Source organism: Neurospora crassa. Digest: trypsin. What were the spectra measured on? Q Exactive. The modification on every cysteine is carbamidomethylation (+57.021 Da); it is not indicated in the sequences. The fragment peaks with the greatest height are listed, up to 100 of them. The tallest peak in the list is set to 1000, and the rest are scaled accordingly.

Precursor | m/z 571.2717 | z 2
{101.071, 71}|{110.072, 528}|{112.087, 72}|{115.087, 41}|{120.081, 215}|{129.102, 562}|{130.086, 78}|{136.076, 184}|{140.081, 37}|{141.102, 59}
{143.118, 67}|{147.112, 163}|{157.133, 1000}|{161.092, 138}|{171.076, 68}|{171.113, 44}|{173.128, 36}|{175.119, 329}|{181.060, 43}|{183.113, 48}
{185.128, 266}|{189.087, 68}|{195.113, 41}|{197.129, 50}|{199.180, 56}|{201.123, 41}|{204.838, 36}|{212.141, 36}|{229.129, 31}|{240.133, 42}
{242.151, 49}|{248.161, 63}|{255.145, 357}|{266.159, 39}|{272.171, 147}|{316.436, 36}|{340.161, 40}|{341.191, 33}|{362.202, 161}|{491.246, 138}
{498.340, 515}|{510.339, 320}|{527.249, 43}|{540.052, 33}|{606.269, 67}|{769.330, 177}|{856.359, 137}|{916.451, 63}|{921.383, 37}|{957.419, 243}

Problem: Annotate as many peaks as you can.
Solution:
ion	m/z
y1 +K	147.112
y2 +T	248.161
y3 +N	362.202
y4 +E	491.246
y5 +D	606.269
y6 +Y	769.330
y7 +S	856.359
y8 +T	957.419
b2 +AI	185.128
y1-H2O	129.102
y1-NH3	130.086
y9-NH3²⁺	527.249
a2	157.133
immonium Y	136.076

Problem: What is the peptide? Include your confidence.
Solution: AITSYDENTK
Assignment confidence: confident

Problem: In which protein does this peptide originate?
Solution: 5-oxoprolinase (NCU04569, V5INS7), residues 328 to 337.

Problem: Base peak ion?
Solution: At m/z 157.133: a2, corresponding to the first 2 residues (AI), charge 1+, minus CO.

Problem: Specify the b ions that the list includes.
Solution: b2.

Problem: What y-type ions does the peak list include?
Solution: y1, y2, y3, y4, y5, y6, y7 and y8.